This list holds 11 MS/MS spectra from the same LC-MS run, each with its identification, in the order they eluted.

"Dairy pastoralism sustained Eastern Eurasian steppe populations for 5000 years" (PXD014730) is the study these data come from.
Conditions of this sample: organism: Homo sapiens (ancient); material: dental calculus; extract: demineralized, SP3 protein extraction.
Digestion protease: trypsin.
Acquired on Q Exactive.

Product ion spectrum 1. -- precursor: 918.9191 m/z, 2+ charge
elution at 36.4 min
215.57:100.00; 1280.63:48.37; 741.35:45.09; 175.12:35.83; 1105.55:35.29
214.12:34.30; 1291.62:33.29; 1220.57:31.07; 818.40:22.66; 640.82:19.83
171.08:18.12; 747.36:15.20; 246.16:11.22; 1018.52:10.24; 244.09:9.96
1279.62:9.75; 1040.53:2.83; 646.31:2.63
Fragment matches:
175.12,y(1)
246.16,y(2)
646.31,y(6)
747.36,y(7)
818.40,y(8)
1018.52,y(10)
1105.55,y(11)
1220.57,y(12)
1291.62,y(13)
244.09,int. QD
First choice: SSQDQADSVTATAAEEAR [99%]

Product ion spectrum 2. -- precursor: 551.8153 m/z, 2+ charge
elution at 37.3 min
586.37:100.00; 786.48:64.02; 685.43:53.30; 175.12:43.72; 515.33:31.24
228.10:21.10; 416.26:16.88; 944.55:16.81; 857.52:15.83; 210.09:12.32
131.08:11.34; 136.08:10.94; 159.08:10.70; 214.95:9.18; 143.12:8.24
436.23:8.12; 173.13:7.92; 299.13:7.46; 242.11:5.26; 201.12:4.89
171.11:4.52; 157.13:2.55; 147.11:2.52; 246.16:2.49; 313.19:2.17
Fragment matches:
175.12,y(1)
246.16,y(2)
416.26,y(4)
515.33,y(5)
586.37,y(6)
685.43,y(7)
786.48,y(8)
857.52,y(9)
944.55,y(10)
159.08,b(2)
228.10,b(3)-18
299.13,b(4)-18
131.08,a(2)
143.12,int. VA-28
171.11,int. VA
173.13,int. TV-28
201.12,int. TV
First choice: ASSATVAVAVAR [99%]

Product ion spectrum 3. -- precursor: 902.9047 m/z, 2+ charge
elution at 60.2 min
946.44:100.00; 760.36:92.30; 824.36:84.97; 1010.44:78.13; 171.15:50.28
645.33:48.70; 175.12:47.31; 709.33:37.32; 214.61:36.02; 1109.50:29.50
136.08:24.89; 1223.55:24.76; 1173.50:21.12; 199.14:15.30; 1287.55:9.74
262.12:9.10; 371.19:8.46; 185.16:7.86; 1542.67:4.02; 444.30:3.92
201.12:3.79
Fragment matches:
175.12,y(1)
709.33,y(7)
824.36,y(8)
1010.44,y(9)
1173.50,y(10)
1287.55,y(11)
199.14,b(2)
371.19,b(4)
645.33,y(7)-64
760.36,y(8)-64
946.44,y(9)-64
1109.50,y(10)-64
1223.55,y(11)-64
1542.67,y(14)-64
171.15,a(2)
262.12,int. FN
136.08,Imm-Y
First choice: VVGDFNYWDGTASAM[+15.9949]R [99%]

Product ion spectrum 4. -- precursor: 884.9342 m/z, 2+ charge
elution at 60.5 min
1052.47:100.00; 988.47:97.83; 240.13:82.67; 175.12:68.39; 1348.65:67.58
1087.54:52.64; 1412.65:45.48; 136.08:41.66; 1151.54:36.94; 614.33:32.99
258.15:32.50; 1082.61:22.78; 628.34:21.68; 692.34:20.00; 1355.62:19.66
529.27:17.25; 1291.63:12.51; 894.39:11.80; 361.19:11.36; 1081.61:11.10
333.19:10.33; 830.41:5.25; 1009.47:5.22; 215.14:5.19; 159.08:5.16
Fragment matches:
175.12,y(1)
692.34,y(6)
894.39,y(8)
1052.47,y(10)
1151.54,y(11)
1355.62,y(13)
1412.65,y(14)
159.08,b(2)
258.15,b(3)
628.34,y(6)-64
830.41,y(8)-64
988.47,y(10)-64
1087.54,y(11)-64
1291.63,y(13)-64
1348.65,y(14)-64
240.13,b(3)-18
361.19,int. VGGF
First choice: ASVVGGFVGTSDLEAGM[+15.9949]R [99%]

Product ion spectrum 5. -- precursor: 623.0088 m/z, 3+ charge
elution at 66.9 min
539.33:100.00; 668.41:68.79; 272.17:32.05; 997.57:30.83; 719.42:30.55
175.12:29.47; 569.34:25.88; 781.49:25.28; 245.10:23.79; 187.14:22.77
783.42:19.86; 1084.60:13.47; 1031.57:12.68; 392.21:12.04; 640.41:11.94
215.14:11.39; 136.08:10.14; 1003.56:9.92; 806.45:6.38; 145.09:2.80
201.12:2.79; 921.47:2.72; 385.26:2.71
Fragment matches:
175.12,y(1)
272.17,y(2)
385.26,y(3)
539.33,y(5)
783.42,y(7)
392.21,y(7)^2
997.57,b(9)
1084.60,b(10)
719.42,y(7)-64
806.45,y(8)-64
187.14,int. LT-28
215.14,int. LT
245.10,int. PM[+15.9949]
First choice: DRIVAVLTESPM[+15.9949]PGIPR [85%]; alternatively anything else [15%]

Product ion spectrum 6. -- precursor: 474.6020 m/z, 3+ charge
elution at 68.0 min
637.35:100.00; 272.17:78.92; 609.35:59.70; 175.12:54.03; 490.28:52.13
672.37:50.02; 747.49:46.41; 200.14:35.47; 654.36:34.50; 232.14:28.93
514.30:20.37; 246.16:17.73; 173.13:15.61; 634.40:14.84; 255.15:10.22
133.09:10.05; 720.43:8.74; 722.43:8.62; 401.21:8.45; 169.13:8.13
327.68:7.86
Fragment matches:
175.12,y(1)
272.17,y(2)
401.21,y(3)
514.30,y(4)
672.37,y(6)
490.28,b(4)
637.35,b(5)
255.15,y(2)-17
654.36,y(6)-18
327.68,y(6)-18^2
609.35,a(5)
First choice: RYIGFLGTLEPR [99%]

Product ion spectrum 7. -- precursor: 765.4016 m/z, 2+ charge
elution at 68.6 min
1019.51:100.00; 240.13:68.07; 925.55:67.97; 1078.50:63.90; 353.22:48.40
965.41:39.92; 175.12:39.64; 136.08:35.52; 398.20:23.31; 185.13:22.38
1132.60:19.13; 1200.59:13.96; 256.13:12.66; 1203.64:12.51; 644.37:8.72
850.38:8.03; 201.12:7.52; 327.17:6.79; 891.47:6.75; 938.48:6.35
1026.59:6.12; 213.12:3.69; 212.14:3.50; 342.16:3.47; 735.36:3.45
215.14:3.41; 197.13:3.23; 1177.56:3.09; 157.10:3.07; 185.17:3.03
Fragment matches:
175.12,y(1)
644.37,y(6)
1019.51,y(9)
1132.60,y(10)
1203.64,y(11)
256.13,b(3)
327.17,b(4)
398.20,b(5)
157.10,a(2)
185.13,int. AL
240.13,int. PAA
353.22,int. AALP
136.08,Imm-Y
First choice: SPAAALPYDIGLGER [90%]

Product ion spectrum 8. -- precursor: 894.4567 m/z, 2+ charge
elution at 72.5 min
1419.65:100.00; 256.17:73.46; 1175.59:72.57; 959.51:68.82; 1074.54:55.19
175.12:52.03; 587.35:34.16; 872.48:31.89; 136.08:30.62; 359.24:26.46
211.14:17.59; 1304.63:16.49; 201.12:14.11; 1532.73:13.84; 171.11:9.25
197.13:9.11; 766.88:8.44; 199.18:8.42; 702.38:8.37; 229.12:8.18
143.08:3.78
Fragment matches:
175.12,y(1)
359.24,y(3)
587.35,y(5)
702.38,y(6)
872.48,y(8)
959.51,y(9)
1074.54,y(10)
1175.59,y(11)
1304.63,y(12)
1419.65,y(13)
1532.73,y(14)
766.88,y(14)^2
143.08,b(2)
256.17,b(3)
171.11,int. GL
201.12,int. LD-28
229.12,int. LD
First choice: AAILDETDSGLDIDALR [99%]

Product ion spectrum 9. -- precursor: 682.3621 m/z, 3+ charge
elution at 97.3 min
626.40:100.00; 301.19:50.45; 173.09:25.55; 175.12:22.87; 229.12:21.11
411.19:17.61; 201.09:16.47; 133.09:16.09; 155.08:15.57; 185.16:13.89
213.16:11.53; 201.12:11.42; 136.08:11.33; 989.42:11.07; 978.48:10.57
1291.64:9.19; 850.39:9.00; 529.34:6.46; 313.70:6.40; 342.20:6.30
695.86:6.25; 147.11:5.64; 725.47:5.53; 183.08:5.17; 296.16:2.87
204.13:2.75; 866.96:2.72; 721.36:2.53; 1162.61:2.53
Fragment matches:
147.11,y(1)
204.13,y(2)
301.19,y(3)
721.36,y(7)
850.39,y(8)
978.48,y(9)
1162.61,y(11)
1291.64,y(12)
695.86,y(13)^2
201.09,b(2)
183.08,b(2)-18
296.16,b(3)-18
411.19,b(4)-18
173.09,a(2)
155.08,int. PG
185.16,int. IV-28
201.12,int. LD-28
213.16,int. IV
229.12,int. LD
342.20,int. LDL
136.08,Imm-Y
First choice: EALDLIVEAIKEAGYEPGK [90%]

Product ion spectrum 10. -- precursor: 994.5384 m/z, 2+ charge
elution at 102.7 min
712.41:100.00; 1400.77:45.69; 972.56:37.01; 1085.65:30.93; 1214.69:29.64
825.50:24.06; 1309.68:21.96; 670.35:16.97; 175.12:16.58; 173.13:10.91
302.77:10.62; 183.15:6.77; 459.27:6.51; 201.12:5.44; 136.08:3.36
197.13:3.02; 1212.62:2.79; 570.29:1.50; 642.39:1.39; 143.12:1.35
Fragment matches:
175.12,y(1)
459.27,y(5)
712.41,y(8)
825.50,y(9)
972.56,y(10)
1085.65,y(11)
1214.69,y(12)
1400.77,y(13)
201.12,b(2)
570.29,b(7)-18
173.13,a(2)
First choice: SLGSSGVWELFIPGVGVGAR [90%]

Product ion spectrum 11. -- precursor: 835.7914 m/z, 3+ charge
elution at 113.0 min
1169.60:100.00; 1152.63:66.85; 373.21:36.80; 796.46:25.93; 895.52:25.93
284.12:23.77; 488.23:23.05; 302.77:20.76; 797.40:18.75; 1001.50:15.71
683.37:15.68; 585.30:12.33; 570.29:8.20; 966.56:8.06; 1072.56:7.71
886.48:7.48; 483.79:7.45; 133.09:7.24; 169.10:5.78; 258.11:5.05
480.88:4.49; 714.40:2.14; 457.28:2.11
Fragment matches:
373.21,y(3)
488.23,y(4)
714.40,y(6)
886.48,y(8)
1001.50,y(9)
1072.56,y(10)
1169.60,y(11)
585.30,y(11)^2
683.37,b(6)
796.46,b(7)
895.52,b(8)
966.56,b(9)
1152.63,b(11)
797.40,y(16)-17^2
169.10,int. AP
258.11,int. AAD
284.12,int. PAD
457.28,int. PFVL
570.29,int. PEPFV
First choice: LPEPFVLVAADLAPADTALLDPEK [99%]